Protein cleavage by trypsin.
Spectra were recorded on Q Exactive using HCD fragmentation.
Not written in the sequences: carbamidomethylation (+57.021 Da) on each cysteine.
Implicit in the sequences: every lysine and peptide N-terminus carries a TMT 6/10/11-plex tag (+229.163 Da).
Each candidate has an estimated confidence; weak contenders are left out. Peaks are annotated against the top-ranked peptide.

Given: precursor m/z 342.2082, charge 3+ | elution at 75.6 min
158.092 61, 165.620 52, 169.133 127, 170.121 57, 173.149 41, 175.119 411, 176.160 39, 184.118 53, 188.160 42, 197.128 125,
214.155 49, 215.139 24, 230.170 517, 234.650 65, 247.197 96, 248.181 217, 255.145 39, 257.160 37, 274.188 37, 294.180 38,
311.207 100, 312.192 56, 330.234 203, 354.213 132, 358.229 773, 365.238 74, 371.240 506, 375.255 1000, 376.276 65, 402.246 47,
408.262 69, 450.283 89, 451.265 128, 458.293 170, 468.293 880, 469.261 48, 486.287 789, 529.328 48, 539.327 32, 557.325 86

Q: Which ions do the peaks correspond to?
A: 158.092 y1-NH3, 169.133 int PV-CO, 175.119 y1, 197.128 int PV, 230.170 intact tag, 234.650 y4++, 257.160 y2-NH3, 274.188 y2, 294.180 int PPV, 330.234 a1, 354.213 y3-NH3, 358.229 b1, 371.240 y3, 450.283 y4-H2O, 451.265 y4-NH3, 458.293 a2, 468.293 y4, 469.261 b2-NH3, 486.287 b2, 529.328 a3, 539.327 y5, 557.325 b3

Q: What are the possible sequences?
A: QQAPPVR - 0.99